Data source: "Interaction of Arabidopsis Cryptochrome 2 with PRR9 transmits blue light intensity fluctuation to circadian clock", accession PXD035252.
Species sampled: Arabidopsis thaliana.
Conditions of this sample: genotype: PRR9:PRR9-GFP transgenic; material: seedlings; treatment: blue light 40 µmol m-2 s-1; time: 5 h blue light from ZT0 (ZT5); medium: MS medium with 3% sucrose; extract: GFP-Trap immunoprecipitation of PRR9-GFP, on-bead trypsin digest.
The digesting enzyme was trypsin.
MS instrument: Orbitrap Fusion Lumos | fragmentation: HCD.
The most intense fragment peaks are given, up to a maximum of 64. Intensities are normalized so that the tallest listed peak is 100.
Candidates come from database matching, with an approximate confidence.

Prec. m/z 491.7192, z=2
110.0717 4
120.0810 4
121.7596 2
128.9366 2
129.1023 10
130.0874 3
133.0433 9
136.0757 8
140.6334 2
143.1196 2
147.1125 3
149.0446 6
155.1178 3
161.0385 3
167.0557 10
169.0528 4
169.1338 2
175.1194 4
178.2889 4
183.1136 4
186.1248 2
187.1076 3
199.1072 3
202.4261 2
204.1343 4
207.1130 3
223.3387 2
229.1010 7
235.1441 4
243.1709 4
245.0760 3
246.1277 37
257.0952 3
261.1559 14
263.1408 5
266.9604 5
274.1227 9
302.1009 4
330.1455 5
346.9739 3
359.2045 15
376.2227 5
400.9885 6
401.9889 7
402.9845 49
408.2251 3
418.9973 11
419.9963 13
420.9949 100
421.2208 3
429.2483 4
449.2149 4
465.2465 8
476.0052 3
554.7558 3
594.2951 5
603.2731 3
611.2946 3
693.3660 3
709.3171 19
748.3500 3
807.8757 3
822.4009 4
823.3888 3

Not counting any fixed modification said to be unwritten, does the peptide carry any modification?
Yes, it is modified: carbamidomethylation on C1.

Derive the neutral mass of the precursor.
981.424 Da, where the mass equals 2 times (m/z − 1.00728).

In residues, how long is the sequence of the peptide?
It has 9 residues.

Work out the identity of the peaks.
y1 +K 147.1125, y2 +G 204.1343, y3 +G 261.1559, y4 +F 408.2251, y5 +G 465.2465, y6 +E 594.2951, y7 +D 709.3171, y8 +L 822.4009, b2 +C(cam)L 274.1227, y1-H2O 129.1023, y1-NH3 130.0874, y2-H2O 186.1248, y2-NH3 187.1076, a1 133.0433, a2 246.1277, internal-DEG 302.1009, immonium F 120.0810

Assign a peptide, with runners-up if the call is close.
- C(cam)LDEGFGGK [secure]

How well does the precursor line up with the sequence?
Error +1.3 ppm vs. calculated m/z 491.7186.

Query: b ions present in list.
b2.